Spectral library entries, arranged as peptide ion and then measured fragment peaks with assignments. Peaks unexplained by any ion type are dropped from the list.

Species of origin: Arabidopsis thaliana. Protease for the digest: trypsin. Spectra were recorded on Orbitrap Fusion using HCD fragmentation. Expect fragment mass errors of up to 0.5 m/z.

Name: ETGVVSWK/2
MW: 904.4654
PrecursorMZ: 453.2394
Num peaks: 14
213.16 14 b2-H2O
270.29 4 b3-H2O
288.21 10 b3
333.21 50 y2
369.23 15 b4-H2O
420.37 77 y3
421.28 22 y3 iso1
501.41 12 y4-H2O
502.45 3 y4-H2O iso1
519.38 100 y4
520.44 27 y4 iso1
618.47 9 y5
675.49 49 y6
776.64 10 y7
Estimated probability: 0.99

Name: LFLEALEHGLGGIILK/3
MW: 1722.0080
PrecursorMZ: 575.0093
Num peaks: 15
233.17 100 a2
260.23 19 y2
261.18 50 b2
454.42 17 y9^2
525.38 5 y5-H2O
543.53 6 y5
601.99 15 y12-H2O^2
611.02 30 y12^2
675.59 56 y13^2
732.01 76 y14^2
770.58 17 y8
805.50 8 y15^2
1036.60 11 y10
1220.77 5 y12
1350.93 11 b13
Estimated probability: 0.99